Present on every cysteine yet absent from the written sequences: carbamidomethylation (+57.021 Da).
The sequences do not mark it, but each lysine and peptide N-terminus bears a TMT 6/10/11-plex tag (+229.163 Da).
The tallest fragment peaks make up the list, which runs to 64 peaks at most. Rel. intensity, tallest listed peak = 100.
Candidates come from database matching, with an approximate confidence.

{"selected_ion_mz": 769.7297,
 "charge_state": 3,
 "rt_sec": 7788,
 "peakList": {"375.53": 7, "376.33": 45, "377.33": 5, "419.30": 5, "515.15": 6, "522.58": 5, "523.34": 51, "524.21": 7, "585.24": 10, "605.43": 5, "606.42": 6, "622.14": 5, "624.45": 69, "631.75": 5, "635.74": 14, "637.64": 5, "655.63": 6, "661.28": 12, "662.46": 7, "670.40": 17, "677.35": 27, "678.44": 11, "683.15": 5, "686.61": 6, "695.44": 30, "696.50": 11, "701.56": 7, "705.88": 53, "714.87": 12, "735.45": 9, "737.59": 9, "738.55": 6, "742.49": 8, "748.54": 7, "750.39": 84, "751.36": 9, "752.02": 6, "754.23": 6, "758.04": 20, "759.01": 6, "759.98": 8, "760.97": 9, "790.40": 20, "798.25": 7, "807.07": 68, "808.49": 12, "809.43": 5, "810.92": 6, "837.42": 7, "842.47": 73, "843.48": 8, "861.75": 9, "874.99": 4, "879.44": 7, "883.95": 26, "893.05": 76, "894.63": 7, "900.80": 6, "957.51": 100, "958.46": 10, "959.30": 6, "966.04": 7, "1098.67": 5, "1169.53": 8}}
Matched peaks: 376.33 is y_1 | 523.34 is y_2 | 624.45 is y_3 | 695.44 is y_4 | 808.49 is y_5 | 605.43 is y_10++ | 1169.53 is b_7 | 585.24 is b_7++ | 635.74 is b_8++ | 714.87 is b_10++ | 750.39 is b_11++ | 807.07 is b_12++ | 842.47 is b_13++ | 893.05 is b_14++ | 606.42 is y_3-H2O | 677.35 is y_4-H2O | 670.40 is b_9-H2O++ | 705.88 is b_10-H2O++ | 883.95 is b_14-H2O++ | 957.51 is b_15-H2O++ | 377.33 is y_1 M+1 | 524.21 is y_2 M+1 | 696.50 is y_4 M+1 | 809.43 is y_5 M+1
First choice: EYM[Oxidation]ENWATSAALATFK [99%]
Matched intensity: 73%; Protein match: Eukaryotic translation initiation factor 4G (PAPYR_1561, A0ABQ8URW8); Observed mass: 2306.167 Da

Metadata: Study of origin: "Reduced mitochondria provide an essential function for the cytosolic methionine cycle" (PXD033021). The biological source of the sample is Paratrimastix pyriformis. Protease for the digest: trypsin. Spectra were acquired by CID fragmentation; the instrument was Orbitrap Fusion. Expect fragment mass errors of up to 0.5 m/z.